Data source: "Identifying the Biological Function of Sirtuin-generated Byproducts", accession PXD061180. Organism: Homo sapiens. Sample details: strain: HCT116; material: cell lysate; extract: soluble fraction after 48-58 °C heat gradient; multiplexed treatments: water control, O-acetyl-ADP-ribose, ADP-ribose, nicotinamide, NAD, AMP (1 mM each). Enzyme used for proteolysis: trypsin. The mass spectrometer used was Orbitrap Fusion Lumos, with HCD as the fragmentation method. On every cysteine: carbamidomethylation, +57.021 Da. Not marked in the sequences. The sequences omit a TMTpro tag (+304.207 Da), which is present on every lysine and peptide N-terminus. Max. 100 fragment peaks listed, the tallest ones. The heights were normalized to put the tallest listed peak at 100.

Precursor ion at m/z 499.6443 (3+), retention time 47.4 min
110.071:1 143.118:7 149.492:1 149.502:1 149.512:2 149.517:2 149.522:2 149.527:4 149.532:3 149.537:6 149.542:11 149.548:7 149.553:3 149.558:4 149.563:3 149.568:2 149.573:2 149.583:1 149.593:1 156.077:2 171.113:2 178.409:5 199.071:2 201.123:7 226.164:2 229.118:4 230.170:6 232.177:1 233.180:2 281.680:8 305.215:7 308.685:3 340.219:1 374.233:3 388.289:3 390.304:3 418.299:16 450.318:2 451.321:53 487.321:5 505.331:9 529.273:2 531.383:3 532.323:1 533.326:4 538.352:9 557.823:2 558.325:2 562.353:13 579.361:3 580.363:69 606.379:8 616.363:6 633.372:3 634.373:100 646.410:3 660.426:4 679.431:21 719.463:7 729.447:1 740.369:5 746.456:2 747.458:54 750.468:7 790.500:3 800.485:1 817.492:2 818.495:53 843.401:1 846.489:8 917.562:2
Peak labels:
- 451.32: y1+ +K
- 226.16: y1++
- 580.36: y2+ +E
- 679.43: y3+ +V
- 340.22: y3++
- 750.47: y4+ +A
- 418.30: b1+ +L
- 505.33: b2+ +S
- 634.37: b3+ +E
- 747.46: b4+ +L
- 818.50: b5+ +A
- 917.56: b6+ +V
- 562.35: y2-H2O+
- 281.68: y2-H2O++
- 487.32: b2-H2O+
- 616.36: b3-H2O+
- 729.45: b4-H2O+
- 800.49: b5-H2O+
- 390.30: a1+
- 606.38: a3+
- 719.46: a4+
- 790.50: a5+
- 143.12: int(AV-CO)
- 171.11: int(AV)
- 201.12: int(VE-CO)
- 229.12: int(VE)
- 305.22: intact tag
Ranked matches:
1. LSELAVEK - 99%
Calculated monoisotopic mass: 1495.9107 Da; Precursor error: +0.3 ppm; Intensity explained: 77%; Source protein: WD repeat and HMG-box DNA-binding protein 1 (WDHD1, O75717); Neutral mass: 1495.911 Da; Order not shown by the fragments: none